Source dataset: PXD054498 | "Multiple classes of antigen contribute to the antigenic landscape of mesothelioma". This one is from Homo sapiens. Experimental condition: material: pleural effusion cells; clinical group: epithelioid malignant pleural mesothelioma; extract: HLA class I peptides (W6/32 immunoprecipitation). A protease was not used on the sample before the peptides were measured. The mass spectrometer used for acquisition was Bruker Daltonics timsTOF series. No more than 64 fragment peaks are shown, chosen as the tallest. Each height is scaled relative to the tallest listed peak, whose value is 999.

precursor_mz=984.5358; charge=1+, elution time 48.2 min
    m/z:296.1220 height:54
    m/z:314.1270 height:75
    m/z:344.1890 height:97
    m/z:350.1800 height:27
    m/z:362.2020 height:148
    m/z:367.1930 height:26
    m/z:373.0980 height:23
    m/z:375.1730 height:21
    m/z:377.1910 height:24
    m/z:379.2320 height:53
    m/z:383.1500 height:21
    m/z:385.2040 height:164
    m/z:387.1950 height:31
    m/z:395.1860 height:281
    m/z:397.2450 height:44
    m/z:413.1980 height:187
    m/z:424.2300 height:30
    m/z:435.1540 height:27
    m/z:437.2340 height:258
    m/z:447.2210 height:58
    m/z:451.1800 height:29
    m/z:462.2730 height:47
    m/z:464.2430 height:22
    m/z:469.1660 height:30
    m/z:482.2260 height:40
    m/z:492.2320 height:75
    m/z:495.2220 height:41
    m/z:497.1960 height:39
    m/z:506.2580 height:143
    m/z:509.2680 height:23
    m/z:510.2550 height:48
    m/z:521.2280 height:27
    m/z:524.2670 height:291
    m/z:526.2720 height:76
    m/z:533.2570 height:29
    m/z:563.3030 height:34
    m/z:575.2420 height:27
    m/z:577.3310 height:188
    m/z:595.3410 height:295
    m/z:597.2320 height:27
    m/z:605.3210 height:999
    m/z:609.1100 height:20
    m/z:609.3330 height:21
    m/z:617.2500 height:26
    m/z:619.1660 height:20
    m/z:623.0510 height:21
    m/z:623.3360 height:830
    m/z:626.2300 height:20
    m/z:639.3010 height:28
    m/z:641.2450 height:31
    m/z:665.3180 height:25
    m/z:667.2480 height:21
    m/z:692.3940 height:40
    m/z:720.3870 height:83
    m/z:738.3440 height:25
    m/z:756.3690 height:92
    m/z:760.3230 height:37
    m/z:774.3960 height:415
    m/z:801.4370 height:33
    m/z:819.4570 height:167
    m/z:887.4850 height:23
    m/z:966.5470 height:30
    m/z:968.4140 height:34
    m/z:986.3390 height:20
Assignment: PLPESVPVF
Est. probability: 99%
PTMs: none | Theoretical neutral mass: 983.5328 Da | Precursor error: -4.3 ppm | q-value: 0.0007 | Precursor neutral mass: 983.529 Da | Order not fixed by the main ion series: P3-E4
Assignments: 362.2020 = y3 +PVF | 774.3960 = y7 | 887.4850 = y8 +L | 437.2340 = b4 | 524.2670 = b5 +S | 623.3360 = b6 +V | 720.3870 = b7 +P | 819.4570 = b8 +V | 344.1890 = y3-H2O | 506.2580 = b5-H2O | 605.3210 = b6-H2O | 801.4370 = b8-H2O | 595.3410 = a6 | 692.3940 = a7 | 296.1220 = int(PES-H2O) | 314.1270 = int(PES) | 413.1980 = int(PESV) | 510.2550 = int(PESVP)